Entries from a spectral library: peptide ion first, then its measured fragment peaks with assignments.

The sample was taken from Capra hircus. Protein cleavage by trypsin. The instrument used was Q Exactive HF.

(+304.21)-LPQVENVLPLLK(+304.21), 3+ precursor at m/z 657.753
102.055 75 Imm-E
126.383 64
145.100 82
147.110 66
162.283 56
183.149 218 internal LP-CO
201.182 139
203.184 84
211.145 228 internal LP
221.196 100
226.085 63
226.119 216 internal PQ
227.417 300
229.115 75 internal VE
267.441 60
305.208 109 intact tag
321.167 61
322.207 106
371.745 80
418.292 999 b1
451.313 324 y1
454.233 105
542.814 116
551.249 64
564.398 252 y2
568.274 133
643.404 417 b3
667.344 99
677.482 124 y3
742.481 144 b4
774.538 457 y4
812.702 79
871.522 221 b5
985.556 229 b6
1084.648 75 b7
1236.102 65
Probability: 0.99

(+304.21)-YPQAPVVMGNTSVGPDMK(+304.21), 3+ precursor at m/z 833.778
104.053 128 Imm-M
139.087 161
141.092 198
145.101 262
147.110 342
149.117 141
169.134 172
171.077 127
197.128 199
201.115 270
201.183 322
203.184 282
205.190 167
219.192 248
221.195 240
226.119 121
227.424 203
297.157 170
304.226 111
305.207 377
382.715 203
408.252 182
413.205 116
431.242 111
436.250 655
440.279 142 a1
451.316 468 y1
468.272 999 b1
548.365 499
582.354 274 y2
693.377 192 b3
697.380 126 y3
764.420 512 b4
794.434 174 y4
848.448 171
851.461 370 y5
906.480 116
960.540 271 b6
1059.609 182 b7
1231.723 145
Probability: 0.99

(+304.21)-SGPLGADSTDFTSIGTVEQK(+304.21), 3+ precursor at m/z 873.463
139.087 184
141.093 183
143.109 158
145.100 200
147.109 392
163.112 136
171.077 186
173.129 231
201.182 346
203.184 342
205.191 245
219.192 342
221.195 268
223.201 140
227.409 158
227.438 182
235.108 194
244.093 153 internal GAD
305.208 320 intact tag
358.718 178
392.241 296 b1
394.235 182
449.262 318 b2
451.316 796 y1
495.267 157
562.348 273 y2-NH3
579.372 245 y2
585.285 136
631.400 147 a4
659.397 592 b4
690.409 194 y3-H2O
708.422 487 y3
716.419 483 b5
787.457 482 b6
807.484 143 y4
902.481 570 b7
908.534 156 y5
965.553 541 y6
966.545 140
1205.591 999 b10
Probability: 0.99

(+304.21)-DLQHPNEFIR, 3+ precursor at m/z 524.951
101.071 88 Imm-Q
110.071 999 Imm-H
112.087 21 Imm-R-NH3
147.109 22
153.108 40
158.092 26 y1-NH3
175.119 171 y1
201.182 27
203.183 23
212.103 94 internal PN
219.193 19
221.103 42
233.164 23
234.134 21
235.119 20 internal HP
244.092 38 internal NE
271.177 34 y2-NH3
288.202 30 y2
341.145 120 internal PNE
391.159 45 internal NEF
418.242 20 y3-NH3
419.233 42
420.235 595 b1
435.272 68 y3
443.193 18
460.214 27
488.213 68 internal PNEF
505.332 56 a2
533.319 188 b2
550.344 102
564.312 56 y4
569.791 27 b7++
633.384 67 a3
661.378 219 b3
678.355 163 y5
758.376 44 y6-NH3
770.441 22 a4
775.409 437 y6
798.439 26 b4
912.467 45 y7
Probability: 0.99